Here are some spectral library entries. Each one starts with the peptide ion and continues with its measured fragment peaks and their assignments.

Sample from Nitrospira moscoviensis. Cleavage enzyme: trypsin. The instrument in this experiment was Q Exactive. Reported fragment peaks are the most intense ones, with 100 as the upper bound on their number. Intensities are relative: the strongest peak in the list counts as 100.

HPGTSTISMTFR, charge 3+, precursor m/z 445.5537
99.044/3
102.092/2
104.053/3 "Imm-M"
110.071/8 "Imm-H"
112.087/1 "Imm-R-NH3"
115.087/1
120.081/4 "Imm-F"
123.116/2
129.102/7
130.065/2
130.086/2
143.081/5
147.112/3
149.044/7
155.082/2
158.092/2 "y1-NH3"
167.055/27
168.056/2
173.128/3
175.118/9 "y1"
185.164/3
190.097/1
191.084/3
201.123/2
209.050/1
213.158/1
221.128/2
223.063/3
225.042/6
226.041/1
227.902/1
235.118/11 "b2"
243.856/2
245.913/1
247.911/1
249.122/1
256.128/2 "int. PGT"
261.155/2
263.879/1
265.877/2
273.126/1
274.128/3 "b3-H2O"
281.889/1
283.887/2
284.685/1
302.115/1
305.160/3 "y2-NH3"
307.138/1
312.153/1 "y5-H2O^2"
322.186/10 "y2"
324.984/3
334.725/2
341.015/5
342.994/5
343.162/1 "int. PGTS"
359.027/100
374.238/1
393.175/1
406.207/2 "y3-NH3"
423.232/8 "y3"
426.194/1
429.088/2
462.207/2 "b5-H2O"
470.366/1
519.220/1
527.769/1
535.267/1
537.243/2 "y4-NH3"
545.244/4
554.274/5 "y4"
556.274/1
563.257/6 "b6-H2O"
569.303/5
581.260/4 "b6"
624.290/1
641.305/18 "y5"
643.302/1
666.347/1
675.342/1
676.337/1 "b7-H2O"
679.373/2
1263.022/1
Probability: 99%